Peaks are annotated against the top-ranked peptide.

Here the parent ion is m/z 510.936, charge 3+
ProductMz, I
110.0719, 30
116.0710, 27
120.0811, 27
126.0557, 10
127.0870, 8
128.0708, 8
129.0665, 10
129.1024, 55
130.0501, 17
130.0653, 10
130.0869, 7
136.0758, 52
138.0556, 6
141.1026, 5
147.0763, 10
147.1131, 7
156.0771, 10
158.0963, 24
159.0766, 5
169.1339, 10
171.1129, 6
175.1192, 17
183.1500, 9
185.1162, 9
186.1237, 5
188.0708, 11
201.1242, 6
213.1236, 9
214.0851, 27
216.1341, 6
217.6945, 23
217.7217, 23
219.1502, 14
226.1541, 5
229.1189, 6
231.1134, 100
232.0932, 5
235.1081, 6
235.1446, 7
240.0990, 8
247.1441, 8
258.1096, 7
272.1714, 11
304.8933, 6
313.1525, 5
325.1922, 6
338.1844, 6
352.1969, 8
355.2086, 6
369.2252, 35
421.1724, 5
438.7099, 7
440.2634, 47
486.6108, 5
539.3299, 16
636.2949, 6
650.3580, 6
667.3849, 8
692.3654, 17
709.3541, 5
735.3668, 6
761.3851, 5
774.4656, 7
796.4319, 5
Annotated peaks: imm. Y at 136.0758, y1 at 175.1192, y3²⁺ at 185.1162, b2 at 216.1341, y2 at 272.1714, y3-NH3 at 352.1969, y3 at 369.2252, internal-EQY at 421.1724, y4 at 440.2634, y5 at 539.3299, b5 at 636.2949, y6-NH3 at 650.3580, y6 at 667.3849, b6 at 735.3668, y7 at 796.4319
Possible identities:
1) SKEQYVEQVAPPR: confident
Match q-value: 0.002 | Protein: Uncharacterized protein (HERILL_LOCUS5475, A0A7R8YSD0) | Residues: 110-122 | Observed mass: 1529.786 Da

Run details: The analysed material came from Hermetia illucens. Sample details: material: whole larvae; time: fifth-instar larvae, 24 h after challenge; treatment: untreated control; extract: 8 M urea lysate, ultrafiltration filtrate (peptides). Peptides analyzed as is, no protease digest. Acquisition details: instrument Q Exactive HF-X, fragmentation HCD.